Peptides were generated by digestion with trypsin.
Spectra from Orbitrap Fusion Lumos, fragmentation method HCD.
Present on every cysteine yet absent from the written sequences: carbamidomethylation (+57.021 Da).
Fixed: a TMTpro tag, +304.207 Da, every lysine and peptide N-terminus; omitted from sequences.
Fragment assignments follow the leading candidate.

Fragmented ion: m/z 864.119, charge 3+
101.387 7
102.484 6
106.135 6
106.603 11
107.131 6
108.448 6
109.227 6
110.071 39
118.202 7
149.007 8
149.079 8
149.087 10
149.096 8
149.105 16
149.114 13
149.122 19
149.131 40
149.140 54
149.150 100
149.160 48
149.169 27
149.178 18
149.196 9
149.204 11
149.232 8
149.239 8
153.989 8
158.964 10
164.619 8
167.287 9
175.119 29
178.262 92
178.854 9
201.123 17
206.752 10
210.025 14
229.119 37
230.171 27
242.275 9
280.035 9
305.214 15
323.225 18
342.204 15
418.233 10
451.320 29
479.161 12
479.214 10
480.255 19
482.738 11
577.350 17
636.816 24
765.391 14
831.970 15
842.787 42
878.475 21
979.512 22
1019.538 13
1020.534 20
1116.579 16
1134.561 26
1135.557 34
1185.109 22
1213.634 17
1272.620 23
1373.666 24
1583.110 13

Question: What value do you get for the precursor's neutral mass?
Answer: From (m/z − 1.00728) × 3 we get 2589.335 Da.

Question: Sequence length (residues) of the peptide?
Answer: 17 residues.

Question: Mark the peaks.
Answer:
110.071: imm(H)
175.119: y1
305.214: tag ion
480.255: y4
765.391: y7
842.787: parent-CH4SO^3
878.475: y8
1116.579: y10
1213.634: y11
1373.666: y12

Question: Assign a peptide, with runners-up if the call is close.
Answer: KFM[+15.9949]ADCPHTIGVEFGTR (0.99)

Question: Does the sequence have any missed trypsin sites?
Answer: 1, located after K1.

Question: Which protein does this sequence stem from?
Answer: Ras-related protein Rab-14 (Rab14, Q91V41), residues 35 to 51.

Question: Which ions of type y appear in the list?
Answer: y1, y4, y7, y8, y10, y11 and y12.